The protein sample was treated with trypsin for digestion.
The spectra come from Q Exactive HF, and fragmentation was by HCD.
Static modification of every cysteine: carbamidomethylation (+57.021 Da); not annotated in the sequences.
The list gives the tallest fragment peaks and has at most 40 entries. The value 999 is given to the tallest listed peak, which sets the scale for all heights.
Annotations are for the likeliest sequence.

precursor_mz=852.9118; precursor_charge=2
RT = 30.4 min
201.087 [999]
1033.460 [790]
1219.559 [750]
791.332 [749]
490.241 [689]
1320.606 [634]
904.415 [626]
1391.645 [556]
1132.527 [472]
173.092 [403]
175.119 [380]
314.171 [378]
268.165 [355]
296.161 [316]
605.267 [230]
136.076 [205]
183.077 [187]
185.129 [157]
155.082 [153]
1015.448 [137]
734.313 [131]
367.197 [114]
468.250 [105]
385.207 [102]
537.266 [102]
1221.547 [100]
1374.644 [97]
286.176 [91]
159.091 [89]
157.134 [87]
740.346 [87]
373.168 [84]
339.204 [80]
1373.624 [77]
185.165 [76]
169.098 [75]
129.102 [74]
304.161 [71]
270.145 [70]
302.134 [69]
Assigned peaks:
175.119	y1
304.161	y2
490.241	y3
605.267	y4
734.313	y5
791.332	y6
904.415	y7
1033.460	y8
1132.527	y9
1219.559	y10
1320.606	y11
1391.645	y12
201.087	b2
314.171	b3
385.207	b4
1015.448	y8-H2O
1373.624	y12-H2O
183.077	b2-H2O
296.161	b3-H2O
367.197	b4-H2O
468.250	b5-H2O
173.092	a2
286.176	a3
157.134	internal AI-CO
185.129	internal AI
159.091	imm W
Candidate sequences:
* EAIATSVELGEDWER [very high, 99%]
Calculated mass: 1703.8002 Da | Intensity explained: 85% | Measured neutral mass: 1703.809 Da | Residues the ladder does not order: E1-A2